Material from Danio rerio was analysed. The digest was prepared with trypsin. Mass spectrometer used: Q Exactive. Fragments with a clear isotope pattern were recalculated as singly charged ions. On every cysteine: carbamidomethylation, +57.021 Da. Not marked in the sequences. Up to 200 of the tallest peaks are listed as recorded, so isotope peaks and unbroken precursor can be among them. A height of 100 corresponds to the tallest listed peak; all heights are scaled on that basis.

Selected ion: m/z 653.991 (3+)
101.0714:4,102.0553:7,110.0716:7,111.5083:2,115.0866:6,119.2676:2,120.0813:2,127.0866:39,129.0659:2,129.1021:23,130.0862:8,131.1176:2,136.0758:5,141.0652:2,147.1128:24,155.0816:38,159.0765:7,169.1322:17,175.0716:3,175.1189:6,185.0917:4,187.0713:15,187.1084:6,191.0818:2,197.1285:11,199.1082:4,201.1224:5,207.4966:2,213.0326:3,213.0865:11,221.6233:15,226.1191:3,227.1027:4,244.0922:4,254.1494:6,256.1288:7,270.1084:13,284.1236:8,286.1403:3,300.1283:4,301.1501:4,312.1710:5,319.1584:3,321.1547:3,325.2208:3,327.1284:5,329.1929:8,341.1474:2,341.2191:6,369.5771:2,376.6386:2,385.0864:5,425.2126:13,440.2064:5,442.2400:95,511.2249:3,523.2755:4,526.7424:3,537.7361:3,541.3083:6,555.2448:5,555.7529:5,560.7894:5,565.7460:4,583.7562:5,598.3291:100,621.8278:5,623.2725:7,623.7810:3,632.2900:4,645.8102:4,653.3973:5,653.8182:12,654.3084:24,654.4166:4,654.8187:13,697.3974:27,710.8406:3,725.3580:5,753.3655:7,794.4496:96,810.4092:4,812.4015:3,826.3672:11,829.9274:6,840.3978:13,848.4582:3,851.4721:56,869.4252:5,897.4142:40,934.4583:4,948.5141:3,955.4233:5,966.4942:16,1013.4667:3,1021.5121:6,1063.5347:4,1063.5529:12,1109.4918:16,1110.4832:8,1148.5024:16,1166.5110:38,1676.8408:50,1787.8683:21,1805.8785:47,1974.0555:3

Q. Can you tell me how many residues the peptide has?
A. Number of residues: 21.

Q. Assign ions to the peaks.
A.
* 175.1189 = y1
* 329.1929 = y3
* 442.2400 = y4
* 221.6233 = y4++
* 541.3083 = y5
* 598.3291 = y6
* 697.3974 = y7
* 794.4496 = y8
* 851.4721 = y9
* 966.4942 = y10
* 1063.5529 = y11
* 560.7894 = y12++
* 810.4092 = y17++
* 1676.8408 = y18
* 1805.8785 = y19
* 155.0816 = b2
* 284.1236 = b3
* 341.1474 = b4
* 753.3655 = b8
* 840.3978 = b9
* 897.4142 = b10
* 1109.4918 = b12
* 555.2448 = b12++
* 1166.5110 = b13
* 583.7562 = b13++
* 632.2900 = b14++
* 312.1710 = y3-NH3
* 425.2126 = y4-NH3
* 523.2755 = y11-H2O++
* 829.9274 = y18-H2O++
* 1787.8683 = y19-H2O
* 440.2064 = b10-H2O++
* 1148.5024 = b13-H2O
* 127.0866 = a2
* 256.1288 = a3
* 812.4015 = a9
* 869.4252 = a10
* 129.0659 = GA internal
* 159.0765 = EG-CO internal
* 169.1322 = PV-CO internal
* 185.0917 = PD-CO internal
* 187.0713 = EG internal
* 197.1285 = PV internal
* 199.1082 = PE-CO internal
* 213.0865 = PD internal
* 227.1027 = PE internal
* 254.1494 = GPV internal
* 270.1084 = GPD internal
* 327.1284 = GPDG internal
* 101.0714 = Q immonium
* 102.0553 = E immonium

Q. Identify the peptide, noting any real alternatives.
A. GPEGARGQSGPDGPVGVP(+15.99)GPR [strong]

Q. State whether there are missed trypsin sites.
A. Yes, 1: after R6.

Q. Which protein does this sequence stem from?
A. Collagen, type IX, alpha 1a precursor (col9a1a, B3DJC9), residues 474 to 494.